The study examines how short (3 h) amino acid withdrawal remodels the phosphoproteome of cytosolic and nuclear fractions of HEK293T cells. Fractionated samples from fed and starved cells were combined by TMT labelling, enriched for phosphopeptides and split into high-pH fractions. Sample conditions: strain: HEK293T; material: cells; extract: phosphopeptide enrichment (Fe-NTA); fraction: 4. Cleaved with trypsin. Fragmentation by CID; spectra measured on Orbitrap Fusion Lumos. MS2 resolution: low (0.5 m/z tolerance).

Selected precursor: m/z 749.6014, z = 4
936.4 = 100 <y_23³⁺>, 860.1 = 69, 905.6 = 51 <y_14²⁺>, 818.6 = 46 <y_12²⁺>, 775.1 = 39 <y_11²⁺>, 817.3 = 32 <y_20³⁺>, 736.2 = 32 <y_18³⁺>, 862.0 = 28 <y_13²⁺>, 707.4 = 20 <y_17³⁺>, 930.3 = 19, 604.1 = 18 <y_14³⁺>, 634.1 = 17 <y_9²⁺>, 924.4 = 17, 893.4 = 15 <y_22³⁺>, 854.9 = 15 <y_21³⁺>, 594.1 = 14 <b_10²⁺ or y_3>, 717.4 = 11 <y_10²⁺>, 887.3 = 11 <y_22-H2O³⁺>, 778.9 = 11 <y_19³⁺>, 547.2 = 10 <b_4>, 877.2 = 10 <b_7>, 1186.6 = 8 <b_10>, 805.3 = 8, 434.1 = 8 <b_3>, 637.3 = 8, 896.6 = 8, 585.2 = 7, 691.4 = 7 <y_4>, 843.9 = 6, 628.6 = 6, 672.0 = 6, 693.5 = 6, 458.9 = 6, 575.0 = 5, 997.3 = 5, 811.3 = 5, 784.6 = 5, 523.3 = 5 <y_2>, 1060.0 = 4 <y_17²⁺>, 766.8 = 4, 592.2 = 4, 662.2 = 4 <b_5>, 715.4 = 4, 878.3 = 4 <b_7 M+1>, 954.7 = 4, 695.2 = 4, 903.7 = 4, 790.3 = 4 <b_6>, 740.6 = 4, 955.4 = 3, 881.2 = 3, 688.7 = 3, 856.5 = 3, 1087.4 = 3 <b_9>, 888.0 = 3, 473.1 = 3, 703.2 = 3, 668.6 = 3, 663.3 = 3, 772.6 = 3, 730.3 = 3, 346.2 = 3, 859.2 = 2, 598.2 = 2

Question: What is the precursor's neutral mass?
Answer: 2994.376 Da, the result of (m/z minus 1.00728) times 4.

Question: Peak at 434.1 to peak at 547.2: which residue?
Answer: The gap comes to 113.1. The residue that fits is leucine or isoleucine (L/I), residue mass 113.1.

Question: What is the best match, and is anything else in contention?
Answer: (ac)-M(ox)EDLDQSPLVSSSDS(ph)PPRPQPAFK(tmt)
Match probability: 98%
Lower-ranked matches: nothing close

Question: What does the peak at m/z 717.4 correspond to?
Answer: Assignment for m/z 717.4: y_10²⁺, i.e. the last 10 residues (SPPRPQPAFK), charge 2+.